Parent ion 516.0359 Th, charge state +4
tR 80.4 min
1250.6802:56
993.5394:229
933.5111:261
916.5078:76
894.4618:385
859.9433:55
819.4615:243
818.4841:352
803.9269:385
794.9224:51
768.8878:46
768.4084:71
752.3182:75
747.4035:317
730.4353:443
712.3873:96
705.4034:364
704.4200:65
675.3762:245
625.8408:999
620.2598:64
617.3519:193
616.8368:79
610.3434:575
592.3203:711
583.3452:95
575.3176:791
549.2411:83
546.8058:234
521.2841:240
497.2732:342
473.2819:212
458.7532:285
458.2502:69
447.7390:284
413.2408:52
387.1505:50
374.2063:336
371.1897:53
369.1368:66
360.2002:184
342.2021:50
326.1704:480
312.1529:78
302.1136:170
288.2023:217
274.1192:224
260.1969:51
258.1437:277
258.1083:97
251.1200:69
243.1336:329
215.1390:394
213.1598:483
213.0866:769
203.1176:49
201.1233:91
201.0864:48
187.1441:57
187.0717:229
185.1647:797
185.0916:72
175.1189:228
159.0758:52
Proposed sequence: LVIEAGEVTGVVFHHLGQR
ID confidence: 0.99
PTMs: none
Precursor error: -1.1 ppm
Explained intensity: 61%
Cleavages seen: 15 of 18
Protein: Glucose-methanol-choline oxidoreductase (Pden_1712, A1B2R5)
Taxon: Paracoccus denitrificans
Labelled peaks:
y11^2+: 625.8408
a2: 185.1647
y10^2+: 575.3176
y5: 610.3434
b2: 213.1598
internal IE-CO: 215.1390
y15^2+: 803.9269
y7: 894.4618
y8^2+: 497.2732
y6^2+: 374.2063
internal IE: 243.1336
y6: 747.4035
y7^2+: 447.7390
internal VTG: 258.1437
y12^2+: 675.3762
y9^2+: 546.8058
internal GE: 187.0717
y8: 993.5394
y1: 175.1189
y4: 473.2819
y3: 360.2002
internal EAG: 258.1083
b7: 712.3873
b6: 583.3452
internal VT: 201.1233
y11-H2O^2+: 616.8368
y14^2+: 768.4084
y11: 1250.6802
y16-NH3^2+: 859.9433
internal IEAG: 371.1897
internal VIEA: 413.2408
internal TG: 159.0758
b15^2+: 794.9224
internal VIE: 342.2021
internal EAGE: 387.1505
internal EA: 201.0864

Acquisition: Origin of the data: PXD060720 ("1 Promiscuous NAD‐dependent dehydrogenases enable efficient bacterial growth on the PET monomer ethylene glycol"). Organism(s): Paracoccus denitrificans SD1. Sample details: material: cells. Enzymatic digestion was performed using trypsin. Mass spectrometer Orbitrap Exploris 480, fragmentation HCD.